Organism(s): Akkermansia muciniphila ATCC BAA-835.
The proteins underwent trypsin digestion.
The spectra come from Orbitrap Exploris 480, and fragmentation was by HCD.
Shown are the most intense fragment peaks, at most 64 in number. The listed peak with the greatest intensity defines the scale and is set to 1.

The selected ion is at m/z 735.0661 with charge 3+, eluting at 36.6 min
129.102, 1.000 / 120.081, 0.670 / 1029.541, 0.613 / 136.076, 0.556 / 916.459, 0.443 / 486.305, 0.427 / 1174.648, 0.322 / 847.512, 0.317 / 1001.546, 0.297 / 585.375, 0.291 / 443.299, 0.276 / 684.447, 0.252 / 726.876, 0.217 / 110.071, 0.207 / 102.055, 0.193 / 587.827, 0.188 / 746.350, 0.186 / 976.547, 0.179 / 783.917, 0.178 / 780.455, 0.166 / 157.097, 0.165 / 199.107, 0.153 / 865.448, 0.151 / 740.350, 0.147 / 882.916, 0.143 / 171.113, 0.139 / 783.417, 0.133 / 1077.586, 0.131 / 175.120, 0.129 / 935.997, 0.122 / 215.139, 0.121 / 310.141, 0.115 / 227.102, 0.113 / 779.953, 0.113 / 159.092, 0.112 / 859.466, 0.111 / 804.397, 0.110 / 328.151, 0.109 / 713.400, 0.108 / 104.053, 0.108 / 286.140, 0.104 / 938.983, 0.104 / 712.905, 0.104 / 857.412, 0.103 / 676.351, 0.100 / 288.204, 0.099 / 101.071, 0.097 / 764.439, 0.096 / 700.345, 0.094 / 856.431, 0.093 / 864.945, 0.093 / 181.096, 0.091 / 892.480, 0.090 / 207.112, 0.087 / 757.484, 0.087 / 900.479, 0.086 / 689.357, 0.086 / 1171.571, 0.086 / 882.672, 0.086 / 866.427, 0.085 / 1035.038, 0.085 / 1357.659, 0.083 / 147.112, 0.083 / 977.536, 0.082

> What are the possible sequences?
VRTMEEIGLPTEYVVPLTR - almost certain

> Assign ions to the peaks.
{"E immonium": 102.055, "M immonium": 104.053, "b2-NH3 2+": 120.081, "Y immonium": 136.076, "internal IG": 171.113, "y1": 175.120, "internal PT-H2O": 181.096, "internal PT": 199.107, "internal LT": 215.139, "internal PTE-H2O": 310.141, "internal PTE": 328.151, "y4": 486.305, "y5": 585.375, "y10 2+": 587.827, "y6": 684.447, "b6": 746.350, "y7": 847.512, "b8": 916.459, "y8": 976.547, "a9": 1001.546, "b9": 1029.541, "y9": 1077.586, "y10": 1174.648}